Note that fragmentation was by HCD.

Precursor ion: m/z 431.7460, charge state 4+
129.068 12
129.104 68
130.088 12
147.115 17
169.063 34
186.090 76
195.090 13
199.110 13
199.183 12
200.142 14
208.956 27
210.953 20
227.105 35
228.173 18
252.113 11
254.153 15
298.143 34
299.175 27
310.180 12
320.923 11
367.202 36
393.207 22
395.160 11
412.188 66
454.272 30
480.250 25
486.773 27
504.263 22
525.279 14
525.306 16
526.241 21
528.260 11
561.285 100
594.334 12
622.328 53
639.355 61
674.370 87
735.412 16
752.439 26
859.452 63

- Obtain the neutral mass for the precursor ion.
  1722.955 Da, from (m/z − 1.00728) × 4.

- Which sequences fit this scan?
  KVPEANILGQIGHGYK - secure

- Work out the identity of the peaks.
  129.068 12 n/a
129.104 68 y(1)-18
130.088 12 y(1)-17
147.115 17 y(1)
169.063 34 n/a
186.090 76 int(AN)
195.090 13 int(GH)
199.110 13 int(PE-28)
199.183 12 n/a
200.142 14 n/a
208.956 27 n/a
210.953 20 n/a
227.105 35 int(PE)
228.173 18 b(2)
252.113 11 int(GHG)
254.153 15 b(5)-18^2
298.143 34 int(PEA)
299.175 27 int(ANI)
310.180 12 y(2)
320.923 11 n/a
367.202 36 y(3)
393.207 22 y(7)-17^2
395.160 11 n/a
412.188 66 int(PEAN)
454.272 30 b(4)
480.250 25 n/a
486.773 27 y(9)^2
504.263 22 y(4)
525.279 14 n/a
525.306 16 b(5)
526.241 21 n/a
528.260 11 n/a
561.285 100 y(5)
594.334 12 n/a
622.328 53 b(6)-17
639.355 61 b(6)
674.370 87 y(6)
735.412 16 b(7)-17
752.439 26 b(7)
859.452 63 y(8)

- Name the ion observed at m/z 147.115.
  m/z 147.115 is labelled y(1), which refers to the last residue (K), charge 1+.

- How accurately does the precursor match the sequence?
  Calc. m/z 431.7427, error +7.6 ppm.

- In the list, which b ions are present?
  b2, b4, b5, b6 and b7.

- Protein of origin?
  Short/branched chain specific acyl-CoA dehydrogenase, mitochondrial (ACADSB, P45954), residues 269 to 284.